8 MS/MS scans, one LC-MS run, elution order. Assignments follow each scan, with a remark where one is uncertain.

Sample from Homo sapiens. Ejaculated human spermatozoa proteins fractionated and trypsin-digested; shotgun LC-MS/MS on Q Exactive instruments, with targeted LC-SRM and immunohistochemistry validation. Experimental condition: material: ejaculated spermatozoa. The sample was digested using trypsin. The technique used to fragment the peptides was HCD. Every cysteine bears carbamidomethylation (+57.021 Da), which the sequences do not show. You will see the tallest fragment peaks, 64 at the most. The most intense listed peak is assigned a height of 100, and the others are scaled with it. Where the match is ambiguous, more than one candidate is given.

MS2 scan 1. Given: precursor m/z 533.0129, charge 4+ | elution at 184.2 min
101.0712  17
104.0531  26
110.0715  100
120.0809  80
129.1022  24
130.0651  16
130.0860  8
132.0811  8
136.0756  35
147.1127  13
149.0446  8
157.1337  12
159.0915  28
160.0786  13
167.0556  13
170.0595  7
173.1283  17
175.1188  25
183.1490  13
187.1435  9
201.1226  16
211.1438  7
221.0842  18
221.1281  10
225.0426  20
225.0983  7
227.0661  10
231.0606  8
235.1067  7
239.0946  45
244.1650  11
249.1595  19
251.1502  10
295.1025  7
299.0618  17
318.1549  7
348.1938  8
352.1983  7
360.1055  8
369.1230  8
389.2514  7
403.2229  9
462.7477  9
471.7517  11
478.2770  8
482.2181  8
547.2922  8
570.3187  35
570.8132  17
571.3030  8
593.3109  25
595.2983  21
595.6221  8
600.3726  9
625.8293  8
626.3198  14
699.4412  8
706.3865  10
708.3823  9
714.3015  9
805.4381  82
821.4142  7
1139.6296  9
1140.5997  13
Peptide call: MTLHCAFQPTHPIICFR
Confidence: 99%
Chemical formula: C95H145N27O23S3 | Share of listed intensity explained: 44% | Order not fixed by the main ion series: M1-A6, F7-Q8, P9-T10, C15-F16
Assignments: {"101.0712": "imm. Q", "104.0531": "imm. M", "110.0715": "imm. H", "120.0809": "imm. F", "175.1188": "y(1)", "183.1490": "internal PI-CO", "211.1438": "internal PI", "251.1502": "internal LH", "352.1983": "internal TLH", "403.2229": "y(6)²⁺", "471.7517": "y(7)²⁺", "482.2181": "y(3)", "595.2983": "y(4)", "625.8293": "y(10)-H2O²⁺", "626.3198": "y(10)-NH3²⁺", "708.3823": "y(5)", "714.3015": "b(6)", "805.4381": "y(6)", "1140.5997": "y(9)"}

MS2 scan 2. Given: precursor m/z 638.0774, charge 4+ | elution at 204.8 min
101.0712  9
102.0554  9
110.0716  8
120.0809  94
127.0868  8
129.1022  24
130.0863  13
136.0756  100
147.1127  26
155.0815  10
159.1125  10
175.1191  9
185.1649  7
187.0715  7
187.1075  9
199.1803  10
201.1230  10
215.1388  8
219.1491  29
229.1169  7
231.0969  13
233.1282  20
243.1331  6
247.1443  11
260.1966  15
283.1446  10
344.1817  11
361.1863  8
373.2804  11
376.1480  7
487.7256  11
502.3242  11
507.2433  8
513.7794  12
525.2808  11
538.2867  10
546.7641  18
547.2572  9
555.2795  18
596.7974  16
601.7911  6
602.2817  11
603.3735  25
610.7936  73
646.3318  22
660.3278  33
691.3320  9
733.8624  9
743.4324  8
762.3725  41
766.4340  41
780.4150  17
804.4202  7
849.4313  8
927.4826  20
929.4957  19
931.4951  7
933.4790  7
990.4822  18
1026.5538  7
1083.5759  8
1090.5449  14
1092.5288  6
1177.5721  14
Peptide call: FVNLTHHN[+0.9840]QQVFGPYYTEILK
Confidence: 60%
Alternative assignments: FVNLTHHNQ[+0.9840]QVFGPYYTEILK (35%)
The doubt is over which residue is modified.
Assignments (first sequence): {"101.0712": "imm. Q", "102.0554": "imm. E", "110.0716": "imm. H", "120.0809": "imm. F", "127.0868": "internal GP-CO", "129.1022": "y(1)-H2O", "130.0863": "y(1)-NH3", "136.0756": "imm. Y", "147.1127": "y(1)", "155.0815": "internal GP", "215.1388": "internal LT", "219.1491": "a(2)", "231.0969": "internal TE", "243.1331": "internal EI", "247.1443": "b(2)", "260.1966": "y(2)", "344.1817": "internal TEI", "361.1863": "b(3)", "373.2804": "y(3)", "502.3242": "y(4)", "507.2433": "internal YTEI", "513.7794": "y(8)²⁺", "546.7641": "b(9)²⁺", "601.7911": "b(10)-H2O²⁺", "602.2817": "b(10)-NH3²⁺", "603.3735": "y(5)", "610.7936": "b(10)²⁺", "660.3278": "b(11)²⁺", "733.8624": "b(12)²⁺", "762.3725": "b(13)²⁺", "766.4340": "y(6)", "849.4313": "b(7)", "929.4957": "y(7)", "1026.5538": "y(8)", "1083.5759": "y(9)", "1092.5288": "b(9)"}

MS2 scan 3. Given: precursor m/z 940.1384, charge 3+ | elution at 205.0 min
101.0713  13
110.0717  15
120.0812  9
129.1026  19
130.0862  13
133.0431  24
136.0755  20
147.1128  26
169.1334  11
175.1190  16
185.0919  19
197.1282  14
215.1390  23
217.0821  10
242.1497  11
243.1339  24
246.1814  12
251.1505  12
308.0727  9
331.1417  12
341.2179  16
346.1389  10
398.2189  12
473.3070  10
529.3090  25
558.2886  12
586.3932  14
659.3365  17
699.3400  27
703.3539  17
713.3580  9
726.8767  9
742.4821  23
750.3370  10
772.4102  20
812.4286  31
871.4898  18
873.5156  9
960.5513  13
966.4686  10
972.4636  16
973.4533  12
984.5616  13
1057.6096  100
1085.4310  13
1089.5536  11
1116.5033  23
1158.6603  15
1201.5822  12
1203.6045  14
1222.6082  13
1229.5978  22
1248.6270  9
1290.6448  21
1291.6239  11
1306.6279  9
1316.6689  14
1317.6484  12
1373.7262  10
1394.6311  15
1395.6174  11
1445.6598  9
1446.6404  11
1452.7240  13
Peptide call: GGADRIELCSGLSEGGTTPSMGVLQVVK
Confidence: 99%
Chemical formula: C117H200N34O42S2 | Share of listed intensity explained: 47% | Order not fixed by the main ion series: G1-E7, S10-G11, S13-E14, G15-T17, G22-V23, Q25-V26
Assignments: {"101.0713": "imm. Q", "129.1026": "y(1)-H2O", "130.0862": "y(1)-NH3", "133.0431": "imm. C(cam)", "147.1128": "y(1)", "246.1814": "y(2)", "341.2179": "internal VLQ", "473.3070": "y(4)", "529.3090": "y(10)²⁺", "586.3932": "y(5)", "699.3400": "b(7)", "742.4821": "y(7)", "812.4286": "b(8)", "873.5156": "y(8)", "960.5513": "y(9)", "972.4636": "b(9)", "973.4533": "b(20)²⁺", "1057.6096": "y(10)", "1116.5033": "b(11)", "1158.6603": "y(11)", "1229.5978": "b(12)", "1373.7262": "y(14)", "1445.6598": "b(14)"}

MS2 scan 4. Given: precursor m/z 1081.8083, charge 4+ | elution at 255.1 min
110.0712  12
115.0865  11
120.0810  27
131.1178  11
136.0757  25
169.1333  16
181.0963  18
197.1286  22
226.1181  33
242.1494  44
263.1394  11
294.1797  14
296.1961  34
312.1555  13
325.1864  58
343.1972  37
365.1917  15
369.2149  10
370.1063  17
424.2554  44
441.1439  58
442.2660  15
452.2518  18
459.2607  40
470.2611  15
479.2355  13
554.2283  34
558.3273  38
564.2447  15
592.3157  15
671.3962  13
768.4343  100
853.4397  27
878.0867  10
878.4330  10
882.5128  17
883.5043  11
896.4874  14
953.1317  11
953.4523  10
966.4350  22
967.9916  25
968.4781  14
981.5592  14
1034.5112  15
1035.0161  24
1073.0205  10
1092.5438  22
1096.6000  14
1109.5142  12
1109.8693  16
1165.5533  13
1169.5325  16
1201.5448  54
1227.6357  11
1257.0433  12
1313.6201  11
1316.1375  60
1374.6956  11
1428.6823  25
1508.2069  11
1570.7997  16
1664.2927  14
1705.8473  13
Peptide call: IQTVPVVYVPTLGTPQPGFFN[+0.9840]STSSPPHFMSLQPPLAQSR
Confidence: 90%
Chemical formula: C199H303N49O57S | Share of listed intensity explained: 63% | Order not fixed by the main ion series: I1-Q2, P5-T14, P15-Q16, P17-F19, F20-N21, S22-S25, P26-H28, S31-L32, P35-R40
Assignments: {"110.0712": "imm. H", "120.0810": "imm. F", "136.0757": "imm. Y", "169.1333": "internal VP-CO", "197.1286": "internal VP", "226.1181": "internal PQ", "242.1494": "b(2)", "263.1394": "internal VY", "296.1961": "internal VPV", "325.1864": "b(3)-H2O", "343.1972": "b(3)", "424.2554": "b(4)-H2O", "442.2660": "b(4)", "459.2607": "internal PVVY", "470.2611": "internal PTLGT", "479.2355": "internal PPHF", "558.3273": "internal PVVYV", "564.2447": "internal PGFFN[+0.9840]", "671.3962": "y(6)", "768.4343": "y(7)", "853.4397": "y(15)²⁺", "882.5128": "b(8)-H2O", "883.5043": "b(8)-NH3", "896.4874": "y(8)", "981.5592": "b(9)-H2O", "1034.5112": "y(19)²⁺", "1035.0161": "y(19)²⁺+i", "1096.6000": "y(10)", "1165.5533": "y(21)²⁺", "1227.6357": "y(11)", "1316.1375": "y(24)²⁺", "1374.6956": "y(12)", "1428.6823": "y(26)²⁺", "1705.8473": "b(32)-H2O²⁺"}

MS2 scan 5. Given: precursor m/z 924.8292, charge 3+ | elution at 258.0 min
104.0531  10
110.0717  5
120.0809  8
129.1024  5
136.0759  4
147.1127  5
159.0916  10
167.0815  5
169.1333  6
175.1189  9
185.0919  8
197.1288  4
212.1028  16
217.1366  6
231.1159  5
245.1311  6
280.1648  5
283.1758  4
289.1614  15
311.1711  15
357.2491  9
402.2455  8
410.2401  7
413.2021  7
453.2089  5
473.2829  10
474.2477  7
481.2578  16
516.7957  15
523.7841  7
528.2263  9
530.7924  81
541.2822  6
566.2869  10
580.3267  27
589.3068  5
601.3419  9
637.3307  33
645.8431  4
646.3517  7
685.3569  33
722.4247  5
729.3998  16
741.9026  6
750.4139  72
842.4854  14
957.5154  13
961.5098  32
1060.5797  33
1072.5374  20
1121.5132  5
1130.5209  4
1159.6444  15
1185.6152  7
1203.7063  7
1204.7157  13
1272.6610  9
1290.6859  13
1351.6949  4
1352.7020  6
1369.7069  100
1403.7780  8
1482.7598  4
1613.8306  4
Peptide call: SEVHLAIPNVVMIPSLDDIQQAINR
Confidence: 99%
Chemical formula: C121H202N34O38S | Share of listed intensity explained: 83% | Order not fixed by the main ion series: S1-H4, L5-A6, P8-N9
Assignments: {"104.0531": "imm. M", "110.0717": "imm. H", "167.0815": "internal PS-H2O", "175.1189": "y(1)", "185.0919": "internal PS", "212.1028": "internal PN", "217.1366": "internal MI-CO", "231.1159": "internal VM", "245.1311": "internal MI", "289.1614": "y(2)", "311.1711": "internal PNV", "402.2455": "y(3)", "410.2401": "internal PNVV", "413.2021": "internal PSLD", "453.2089": "b(4)", "473.2829": "y(4)", "481.2578": "b(9)²⁺", "528.2263": "internal PSLDD", "530.7924": "b(10)²⁺", "541.2822": "internal PNVVM", "580.3267": "b(11)²⁺", "601.3419": "y(5)", "637.3307": "b(6)", "645.8431": "b(12)²⁺", "685.3569": "y(12)²⁺", "729.3998": "y(6)", "741.9026": "y(13)²⁺", "750.4139": "b(7)", "842.4854": "y(7)", "957.5154": "y(8)", "961.5098": "b(9)", "1060.5797": "b(10)", "1072.5374": "y(9)", "1159.6444": "b(11)", "1185.6152": "y(10)", "1272.6610": "y(11)", "1290.6859": "b(12)", "1351.6949": "y(12)-H2O", "1352.7020": "y(12)-H2O+i", "1369.7069": "y(12)", "1403.7780": "b(13)", "1613.8306": "y(14)"}

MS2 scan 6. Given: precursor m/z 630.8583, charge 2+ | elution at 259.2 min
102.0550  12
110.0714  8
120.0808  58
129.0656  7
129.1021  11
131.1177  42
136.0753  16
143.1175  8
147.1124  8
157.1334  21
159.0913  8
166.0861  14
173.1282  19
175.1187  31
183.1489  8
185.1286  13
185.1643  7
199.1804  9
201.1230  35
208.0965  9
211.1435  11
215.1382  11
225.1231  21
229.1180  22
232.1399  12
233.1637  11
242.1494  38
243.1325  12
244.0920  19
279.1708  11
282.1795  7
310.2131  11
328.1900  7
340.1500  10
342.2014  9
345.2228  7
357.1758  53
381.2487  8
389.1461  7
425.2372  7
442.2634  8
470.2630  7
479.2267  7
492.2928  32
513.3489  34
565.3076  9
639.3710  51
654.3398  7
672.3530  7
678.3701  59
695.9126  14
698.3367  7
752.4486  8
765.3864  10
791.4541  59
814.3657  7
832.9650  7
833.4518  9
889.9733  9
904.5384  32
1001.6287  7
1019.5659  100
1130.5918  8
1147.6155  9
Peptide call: LQDILWFLGR
Confidence: 99%
Chemical formula: C61H93N15O14 | Share of listed intensity explained: 56% | Order not fixed by the main ion series: none
Assignments: {"120.0808": "imm. F", "159.0913": "imm. W", "175.1187": "y(1)", "201.1230": "internal DI-CO", "225.1231": "b(2)-NH3", "229.1180": "internal DI", "232.1399": "y(2)", "242.1494": "b(2)", "244.0920": "internal QD", "340.1500": "b(3)-NH3", "342.2014": "internal DIL", "345.2228": "y(3)", "357.1758": "b(3)", "442.2634": "a(4)", "470.2630": "b(4)", "492.2928": "y(4)", "565.3076": "y(9)-H2O²⁺", "678.3701": "y(5)", "791.4541": "y(6)", "904.5384": "y(7)", "1019.5659": "y(8)", "1130.5918": "y(9)-NH3", "1147.6155": "y(9)"}

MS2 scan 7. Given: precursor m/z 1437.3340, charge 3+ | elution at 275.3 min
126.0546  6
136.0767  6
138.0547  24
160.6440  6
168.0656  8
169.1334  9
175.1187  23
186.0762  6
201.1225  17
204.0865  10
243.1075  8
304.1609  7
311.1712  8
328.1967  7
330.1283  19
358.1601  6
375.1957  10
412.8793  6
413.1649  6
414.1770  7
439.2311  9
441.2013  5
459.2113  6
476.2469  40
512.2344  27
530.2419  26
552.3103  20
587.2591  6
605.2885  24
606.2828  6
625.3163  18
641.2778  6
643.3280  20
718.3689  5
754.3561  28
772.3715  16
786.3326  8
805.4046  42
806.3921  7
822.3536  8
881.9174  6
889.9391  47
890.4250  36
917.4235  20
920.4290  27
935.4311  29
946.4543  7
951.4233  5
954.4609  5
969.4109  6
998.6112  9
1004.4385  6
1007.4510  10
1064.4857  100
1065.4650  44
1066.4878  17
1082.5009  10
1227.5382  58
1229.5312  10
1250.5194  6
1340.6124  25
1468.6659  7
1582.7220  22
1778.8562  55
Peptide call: TVEEAIEYFPESLCAQFAMDSLPVNQLYGSDSLETAER
Confidence: 99%
Chemical formula: C188H285N45O67S2 | Share of listed intensity explained: 73% | Order not fixed by the main ion series: T1-V2, P10-L22, P23-V24
Assignments: {"136.0767": "imm. Y", "175.1187": "y(1)", "201.1225": "b(2)", "243.1075": "internal NQ", "304.1609": "y(2)", "311.1712": "internal PVN", "330.1283": "internal EEA", "358.1601": "internal VEE", "375.1957": "y(3)", "439.2311": "internal PVNQ", "441.2013": "b(4)-H2O", "459.2113": "b(4)", "476.2469": "y(4)", "512.2344": "b(5)-H2O", "530.2419": "b(5)", "552.3103": "internal PVNQL", "605.2885": "y(5)", "625.3163": "b(6)-H2O", "643.3280": "b(6)", "718.3689": "y(6)", "754.3561": "b(7)-H2O", "772.3715": "b(7)", "805.4046": "y(7)", "889.9391": "y(16)²⁺", "917.4235": "b(8)-H2O", "920.4290": "y(8)", "935.4311": "b(8)", "1007.4510": "y(9)", "1064.4857": "y(10)", "1082.5009": "b(9)", "1227.5382": "y(11)", "1340.6124": "y(12)", "1468.6659": "y(13)", "1582.7220": "y(14)", "1778.8562": "y(16)"}

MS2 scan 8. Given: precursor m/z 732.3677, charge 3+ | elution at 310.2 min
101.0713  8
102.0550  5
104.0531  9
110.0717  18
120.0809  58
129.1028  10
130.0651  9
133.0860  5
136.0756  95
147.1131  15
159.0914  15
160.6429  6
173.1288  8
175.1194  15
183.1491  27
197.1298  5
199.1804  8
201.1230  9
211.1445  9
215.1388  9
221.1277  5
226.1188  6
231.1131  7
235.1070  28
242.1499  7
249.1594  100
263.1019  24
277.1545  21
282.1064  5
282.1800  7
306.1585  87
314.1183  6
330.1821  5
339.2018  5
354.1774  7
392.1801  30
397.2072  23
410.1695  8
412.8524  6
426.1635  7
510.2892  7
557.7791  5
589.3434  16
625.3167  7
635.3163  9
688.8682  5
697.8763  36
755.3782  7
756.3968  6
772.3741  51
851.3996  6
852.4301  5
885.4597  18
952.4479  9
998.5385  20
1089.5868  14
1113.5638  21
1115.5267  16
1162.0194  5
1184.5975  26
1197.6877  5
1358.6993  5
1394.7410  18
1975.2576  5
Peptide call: LYDFFDPIADLIHTIDMR
Confidence: 99%
Chemical formula: C102H151N23O29S | Share of listed intensity explained: 75% | Order not fixed by the main ion series: L1-Y2, P7-I8, T14-D16
Assignments: {"104.0531": "imm. M", "110.0717": "imm. H", "120.0809": "imm. F", "136.0756": "imm. Y", "175.1194": "y(1)", "183.1491": "internal PI-CO", "197.1298": "internal TI-H2O", "211.1445": "internal PI", "215.1388": "internal TI", "235.1070": "internal DF-CO", "249.1594": "a(2)", "263.1019": "internal DF", "277.1545": "b(2)", "282.1800": "internal PIA", "306.1585": "y(2)", "392.1801": "b(3)", "397.2072": "internal DPIA", "410.1695": "internal DFF", "426.1635": "internal YDF", "510.2892": "internal PIADL", "635.3163": "y(5)", "688.8682": "y(12)-H2O²⁺", "697.8763": "y(12)²⁺", "755.3782": "y(13)²⁺", "772.3741": "y(6)", "885.4597": "y(7)", "998.5385": "y(8)", "1113.5638": "y(9)", "1184.5975": "y(10)", "1394.7410": "y(12)"}